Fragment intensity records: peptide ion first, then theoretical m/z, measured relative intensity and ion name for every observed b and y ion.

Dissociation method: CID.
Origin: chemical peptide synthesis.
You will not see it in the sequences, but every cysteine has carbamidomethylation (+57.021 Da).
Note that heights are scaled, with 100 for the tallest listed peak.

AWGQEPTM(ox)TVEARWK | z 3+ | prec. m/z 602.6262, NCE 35
245.150	1	y3^2
258.124	9	b2
280.669	1	y4^2
315.145	1	b3
333.192	1	y2
345.190	1	y5^2
394.724	1	y6^2
443.204	1	b4
445.248	1	y7^2
489.293	1	y3
560.330	1	y4
569.290	1	y9^2
572.246	2	b5
617.816	9	y10^2
669.299	9	b6
682.337	12	y11^2
689.373	1	y5
746.367	6	y12^2
770.347	1	b7
774.877	100	y13^2
788.441	1	y6
830.383	1	b14^2
867.917	1	y14^2
889.489	1	y7
917.382	1	b8
1018.430	1	b9
1036.524	1	y8
1117.498	1	b10
1246.541	1	b11

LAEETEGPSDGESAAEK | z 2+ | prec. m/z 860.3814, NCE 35
276.155	2	y2
314.171	3	b3
347.193	5	y3
403.680	1	y8^2
418.230	3	y4
443.214	7	b4
447.196	1	y9^2
495.722	1	y10^2
505.262	10	y5
524.233	1	y11^2
544.261	6	b5
588.754	1	y12^2
634.304	2	y6
639.278	2	y13^2
673.304	18	b6
691.326	18	y7
703.799	2	y14^2
730.325	14	b7
768.321	7	y15^2
803.839	2	y16^2
806.353	7	y8
827.378	2	b8
893.385	3	y9
914.410	2	b9
990.437	55	y10
1029.437	14	b10
1047.459	100	y11
1086.459	1	b11
1176.501	26	y12
1215.501	6	b12
1277.549	20	y13
1302.533	2	b13
1373.570	4	b14
1406.592	5	y14
1444.607	3	b15
1535.634	1	y15
1573.650	4	b16

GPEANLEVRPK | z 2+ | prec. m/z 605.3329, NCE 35
244.166	23	y2
284.124	19	b3
355.161	12	b4
371.235	9	y6^2
400.267	65	y3
428.256	4	y7^2
463.775	20	y8^2
469.204	12	b5
483.754	10	b9^2
499.335	99	y4
528.296	14	y9^2
532.280	8	b10^2
576.822	37	y10^2
582.288	27	b6
628.378	100	y5
711.331	8	b7
741.462	76	y6
810.399	15	b8
855.505	85	y7
926.542	59	y8
966.500	73	b9
1055.584	17	y9
1063.553	6	b10

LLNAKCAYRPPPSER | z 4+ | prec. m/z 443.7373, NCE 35
175.119	2	y1
196.100	1	y3^2
227.175	27	b2
244.627	1	y4^2
270.679	1	b5^2
280.156	1	y7^3
293.153	1	y5^2
304.162	1	y2
334.510	1	y8^3
341.218	3	b3
350.694	1	b6^2
358.189	1	y9^3
364.199	1	b9^3
386.213	2	b7^2
391.194	5	y3
396.550	8	b10^3
412.255	11	b4
419.730	4	y7^2
428.901	4	b11^3
454.231	4	y11^3
461.252	1	b12^3
477.910	13	y12^3
488.246	3	y4
490.262	1	b13^3
501.262	4	y8^2
540.350	1	b5
545.795	2	b9^2
553.619	100	y14^3
585.299	1	y5
594.321	6	b10^2
616.796	11	y10^2
642.848	1	b11^2
680.843	3	y11^2
682.352	2	y6
691.374	1	b12^2
700.381	1	b6
716.362	1	y12^2
773.383	1	y13^2
799.411	1	b14^2
934.482	1	b8